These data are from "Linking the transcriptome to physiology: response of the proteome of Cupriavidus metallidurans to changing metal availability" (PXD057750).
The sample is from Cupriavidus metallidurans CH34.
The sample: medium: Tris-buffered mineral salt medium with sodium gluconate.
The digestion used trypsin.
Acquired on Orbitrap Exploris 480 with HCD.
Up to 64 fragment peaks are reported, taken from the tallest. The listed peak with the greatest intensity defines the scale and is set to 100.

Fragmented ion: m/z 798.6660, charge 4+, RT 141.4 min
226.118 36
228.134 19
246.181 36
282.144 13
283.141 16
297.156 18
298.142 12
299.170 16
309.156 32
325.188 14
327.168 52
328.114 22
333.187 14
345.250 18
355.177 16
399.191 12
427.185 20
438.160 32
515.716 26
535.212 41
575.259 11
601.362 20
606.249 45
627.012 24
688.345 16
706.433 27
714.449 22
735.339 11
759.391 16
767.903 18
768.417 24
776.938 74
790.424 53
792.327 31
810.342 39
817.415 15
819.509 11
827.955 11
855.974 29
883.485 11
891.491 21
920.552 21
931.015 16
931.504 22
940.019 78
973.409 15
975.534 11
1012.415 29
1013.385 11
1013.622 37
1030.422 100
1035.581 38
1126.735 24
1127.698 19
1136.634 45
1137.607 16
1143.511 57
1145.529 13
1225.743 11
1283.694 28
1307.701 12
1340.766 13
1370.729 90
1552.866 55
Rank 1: EPNDPAWYGLVAPAGTPDDVINK(cam)LNAAVVK, probability 0.70; anything else, probability 0.30
Neutral mass: 3190.635 Da
Identified fragments: y2 (246.181); y3 (345.250); y6 (601.362); y7 (714.449); y9 (1013.622); y14 (1552.866); y14 2+ (776.938); y16 2+ (855.974); y17 2+ (891.491); y18 2+ (940.019); y18 3+ (627.012); y19 2+ (975.534); b7 (810.342); b8 (973.409); b9 (1030.422); b10 (1143.511); y14-NH3 2+ (768.417); y18-H2O 2+ (931.015); y18-NH3 2+ (931.504); b4-H2O (438.160); b5-H2O (535.212); b6-H2O (606.249); b7-H2O (792.327); b9-H2O (1012.415); PAG internal (226.118); IN internal (228.134); APAG internal (297.156); LNA internal (299.170); PAGT internal (327.168); PDD internal (328.114); PAW internal (355.177); PDDV internal (427.185); PAWYG internal (575.259); PAWYGL internal (688.345)